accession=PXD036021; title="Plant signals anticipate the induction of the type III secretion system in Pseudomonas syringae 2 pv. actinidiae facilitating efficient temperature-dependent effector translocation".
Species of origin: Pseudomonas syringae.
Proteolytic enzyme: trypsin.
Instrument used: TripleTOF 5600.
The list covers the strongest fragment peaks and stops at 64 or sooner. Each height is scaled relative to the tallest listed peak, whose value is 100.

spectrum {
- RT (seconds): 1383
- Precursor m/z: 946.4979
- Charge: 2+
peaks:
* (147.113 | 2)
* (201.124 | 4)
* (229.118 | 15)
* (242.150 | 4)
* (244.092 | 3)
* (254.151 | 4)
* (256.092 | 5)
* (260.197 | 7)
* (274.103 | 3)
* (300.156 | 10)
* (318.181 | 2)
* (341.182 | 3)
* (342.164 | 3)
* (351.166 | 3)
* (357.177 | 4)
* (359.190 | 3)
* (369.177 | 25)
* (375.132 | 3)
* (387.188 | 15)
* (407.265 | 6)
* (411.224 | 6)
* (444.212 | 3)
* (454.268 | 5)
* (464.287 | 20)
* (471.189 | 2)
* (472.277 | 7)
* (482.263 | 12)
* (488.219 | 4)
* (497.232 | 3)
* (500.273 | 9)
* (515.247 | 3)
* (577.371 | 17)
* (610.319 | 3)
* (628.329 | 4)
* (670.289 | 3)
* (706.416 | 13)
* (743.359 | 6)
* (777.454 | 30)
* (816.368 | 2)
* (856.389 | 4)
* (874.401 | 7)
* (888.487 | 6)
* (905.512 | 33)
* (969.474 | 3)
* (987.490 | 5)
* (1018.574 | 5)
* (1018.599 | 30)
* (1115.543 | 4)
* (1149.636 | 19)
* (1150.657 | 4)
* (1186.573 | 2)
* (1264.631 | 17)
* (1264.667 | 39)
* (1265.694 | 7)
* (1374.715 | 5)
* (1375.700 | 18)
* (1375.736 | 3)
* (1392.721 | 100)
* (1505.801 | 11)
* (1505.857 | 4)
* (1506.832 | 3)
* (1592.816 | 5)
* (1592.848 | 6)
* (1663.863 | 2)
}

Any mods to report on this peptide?
Modifications to report: none.

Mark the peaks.
147.113: y1 +K, 260.197: y2 +L, 407.265: y3 +F, 464.287: y4 +G, 577.371: y5 +L, 706.416: y6 +E, 777.454: y7 +A, 905.512: y8 +Q, 1018.599: y9 +L, 1149.636: y10 +M, 1264.667: y11 +D, 1392.721: y12 +Q, 1505.801: y13 +I, 1592.848: y14 +S, 1663.863: y15 +A, 229.118: b2 +LD, 300.156: b3 +A, 387.188: b4 +S, 500.273: b5 +I, 628.329: b6 +Q, 743.359: b7 +D, 874.401: b8 +M, 987.490: b9 +L, 1115.543: b10 +Q, 1186.573: b11 +A, 888.487: y8-NH3, 1374.715: y12-H2O, 1375.700: y12-NH3, 369.177: b4-H2O, 482.263: b5-H2O, 610.319: b6-H2O, 856.389: b8-H2O, 969.474: b9-H2O, 201.124: a2, 472.277: a5, 242.150: internal IQ, 244.092: internal QD, 256.092: internal DAS-H2O, 274.103: internal DAS, 318.181: internal LGF, 357.177: internal IQD, 375.132: internal QDM, 444.212: internal SIQD, 488.219: internal IQDM

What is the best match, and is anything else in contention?
LDASIQDMLQAELGFLK - 99%

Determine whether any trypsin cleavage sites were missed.
It has none.

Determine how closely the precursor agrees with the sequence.
The computed m/z is 946.4953; the error is therefore +2.7 ppm.

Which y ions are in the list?
y1, y2, y3, y4, y5, y6, y7, y8, y9, y10, y11, y12, y13, y14 and y15.